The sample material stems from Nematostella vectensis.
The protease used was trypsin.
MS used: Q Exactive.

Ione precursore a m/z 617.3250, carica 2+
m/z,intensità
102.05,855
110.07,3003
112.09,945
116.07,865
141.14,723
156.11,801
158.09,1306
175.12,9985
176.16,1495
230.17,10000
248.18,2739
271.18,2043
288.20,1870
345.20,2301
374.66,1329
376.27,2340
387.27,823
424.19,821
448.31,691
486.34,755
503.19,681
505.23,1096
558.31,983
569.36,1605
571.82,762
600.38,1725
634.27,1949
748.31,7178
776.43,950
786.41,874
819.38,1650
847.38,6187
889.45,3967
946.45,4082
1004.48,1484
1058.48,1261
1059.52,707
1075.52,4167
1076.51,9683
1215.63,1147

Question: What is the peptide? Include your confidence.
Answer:
#1 (tmt)-DC(cam)ENVVLR 0.99

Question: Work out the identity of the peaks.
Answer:
102.05	immonium E
112.09	immonium R-NH3
158.09	y1-NH3
175.12	y1
230.17	whole tag
271.18	y2-NH3
288.20	y2
345.20	b1
387.27	y3
486.34	y4
503.19	int. C(cam)ENV
505.23	b2
600.38	y5
634.27	b3
748.31	b4
819.38	a5
847.38	b5
889.45	y7
946.45	b6